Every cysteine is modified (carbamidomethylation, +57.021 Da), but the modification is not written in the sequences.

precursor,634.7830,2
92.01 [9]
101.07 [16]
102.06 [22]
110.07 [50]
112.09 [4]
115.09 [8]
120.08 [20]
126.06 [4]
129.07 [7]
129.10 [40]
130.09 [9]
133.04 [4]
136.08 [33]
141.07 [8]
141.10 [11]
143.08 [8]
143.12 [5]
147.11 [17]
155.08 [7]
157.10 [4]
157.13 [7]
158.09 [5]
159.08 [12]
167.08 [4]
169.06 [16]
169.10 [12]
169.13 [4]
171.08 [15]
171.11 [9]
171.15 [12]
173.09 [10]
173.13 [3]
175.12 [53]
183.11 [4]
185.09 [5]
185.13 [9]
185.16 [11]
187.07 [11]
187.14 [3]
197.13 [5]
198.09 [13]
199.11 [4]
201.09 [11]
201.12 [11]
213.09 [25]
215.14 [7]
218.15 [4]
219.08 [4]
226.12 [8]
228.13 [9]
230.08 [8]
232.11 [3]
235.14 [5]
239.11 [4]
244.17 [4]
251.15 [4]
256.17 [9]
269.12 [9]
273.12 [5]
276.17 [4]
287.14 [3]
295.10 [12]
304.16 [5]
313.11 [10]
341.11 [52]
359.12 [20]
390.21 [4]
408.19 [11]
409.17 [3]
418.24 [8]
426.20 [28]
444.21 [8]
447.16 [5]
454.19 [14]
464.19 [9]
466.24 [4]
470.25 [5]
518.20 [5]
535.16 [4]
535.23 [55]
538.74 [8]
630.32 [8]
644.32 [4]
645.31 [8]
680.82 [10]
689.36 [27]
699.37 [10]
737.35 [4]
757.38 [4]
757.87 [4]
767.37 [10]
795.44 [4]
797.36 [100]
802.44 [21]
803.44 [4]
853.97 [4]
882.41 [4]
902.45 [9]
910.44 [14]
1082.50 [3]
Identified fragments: 102.06 a1; 112.09 imm. R-NH3; 133.04 imm. C(cam); 136.08 imm. Y; 158.09 y1-NH3; 159.08 a2; 169.06 b2-H2O; 175.12 y1; 187.07 b2; 230.08 internal GGD; 287.14 y2-NH3; 304.16 y2; 341.11 b4-H2O; 359.12 b4; 447.16 y3-NH3; 454.19 b5-H2O; 464.19 y3; 518.20 y4-NH3; 535.23 y4; 797.36 y6; 910.44 y7; 1082.50 y9
ID: EGGDIYVACER (confidence 99%)
Mods: only the fixed ones; Intensity explained: 39%; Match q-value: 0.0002; Source protein: GST N-terminal domain-containing protein (PANT1444_LOCUS16821, A0A7S0HRT5); Taxon: Phaeocystis antarctica; Precursor neutral mass: 1267.551 Da; Order taken from the database: E1-G2, G3-D4, Y6-V7

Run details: The sample originates from Phaeocystis antarctica. The digest was prepared with trypsin. Recorded on Q Exactive.